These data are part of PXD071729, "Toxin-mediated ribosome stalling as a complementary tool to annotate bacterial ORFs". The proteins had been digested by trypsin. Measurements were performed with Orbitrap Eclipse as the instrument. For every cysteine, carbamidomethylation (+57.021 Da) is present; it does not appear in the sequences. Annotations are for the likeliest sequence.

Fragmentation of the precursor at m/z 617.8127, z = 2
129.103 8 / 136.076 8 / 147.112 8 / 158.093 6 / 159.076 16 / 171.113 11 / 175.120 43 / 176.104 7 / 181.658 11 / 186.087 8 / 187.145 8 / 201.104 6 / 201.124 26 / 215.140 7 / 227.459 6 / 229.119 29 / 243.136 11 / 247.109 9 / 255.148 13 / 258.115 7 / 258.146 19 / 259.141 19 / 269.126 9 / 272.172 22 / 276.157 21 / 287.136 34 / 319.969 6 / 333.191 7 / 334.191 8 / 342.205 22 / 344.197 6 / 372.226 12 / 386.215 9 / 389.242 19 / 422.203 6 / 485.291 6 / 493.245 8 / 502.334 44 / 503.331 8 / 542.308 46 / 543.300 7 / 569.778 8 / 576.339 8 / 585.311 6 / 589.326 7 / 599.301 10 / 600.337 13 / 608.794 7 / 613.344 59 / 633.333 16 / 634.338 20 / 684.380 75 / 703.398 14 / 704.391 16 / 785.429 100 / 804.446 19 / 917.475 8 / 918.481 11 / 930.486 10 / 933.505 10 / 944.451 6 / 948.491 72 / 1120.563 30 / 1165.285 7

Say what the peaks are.
175.120 (y1) | 272.172 (y2) | 386.215 (y3) | 542.308 (y5) | 613.344 (y6) | 684.380 (y7) | 785.429 (y8) | 948.491 (y9) | 159.076 (b2) | 287.136 (b3) | 158.093 (y1-17) | 255.148 (y2-17) | 930.486 (y9-18) | 269.126 (b3-18) | 259.141 (a3) | 186.087 (int(GQ)) | 136.076 (imm. Y)

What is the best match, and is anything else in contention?
TGQYTAAGVNPR
Confidence in the match: 0.99
Other contenders: nothing close

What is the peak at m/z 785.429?
At m/z 785.429: y8, corresponding to the last 8 residues (TAAGVNPR), charge 1+.

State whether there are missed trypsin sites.
None present.

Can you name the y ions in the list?
y1, y2, y3, y5, y6, y7, y8 and y9.